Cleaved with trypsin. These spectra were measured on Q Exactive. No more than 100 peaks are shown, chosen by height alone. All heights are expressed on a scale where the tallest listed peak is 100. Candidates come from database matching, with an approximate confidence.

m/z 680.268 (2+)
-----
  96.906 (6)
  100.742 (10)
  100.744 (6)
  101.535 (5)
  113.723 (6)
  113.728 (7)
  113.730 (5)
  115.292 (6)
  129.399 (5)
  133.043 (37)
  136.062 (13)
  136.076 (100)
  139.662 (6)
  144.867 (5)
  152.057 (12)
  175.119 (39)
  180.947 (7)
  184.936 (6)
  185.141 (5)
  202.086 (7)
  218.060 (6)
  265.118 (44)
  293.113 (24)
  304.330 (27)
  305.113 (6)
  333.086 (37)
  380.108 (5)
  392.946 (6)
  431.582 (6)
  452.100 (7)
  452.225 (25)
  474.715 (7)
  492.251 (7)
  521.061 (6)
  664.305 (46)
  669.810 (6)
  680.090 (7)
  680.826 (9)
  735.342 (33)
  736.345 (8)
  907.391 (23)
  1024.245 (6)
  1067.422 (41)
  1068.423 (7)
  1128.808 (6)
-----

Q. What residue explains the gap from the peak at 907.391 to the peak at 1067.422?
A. The spacing comes out at 160.031. That corresponds to cysteine (C) with carbamidomethylation, residue mass 160.031.

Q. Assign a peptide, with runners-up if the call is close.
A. YEC(+57.02)GDAPDYNR
Confidence: 99%
Lower-ranked matches: none in contention

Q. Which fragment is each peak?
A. imm(Y) = 136.08; y5 = 664.31; a2 = 265.12; y9 = 1067.42; y1 = 175.12; imm(C(cam)) = 133.04; int. C(+57.02)GD = 333.09; y6 = 735.34; y3 = 452.23; b2 = 293.11; y8 = 907.39; y6 isotope = 736.35; y9 isotope = 1068.42; int. C(+57.02)G = 218.06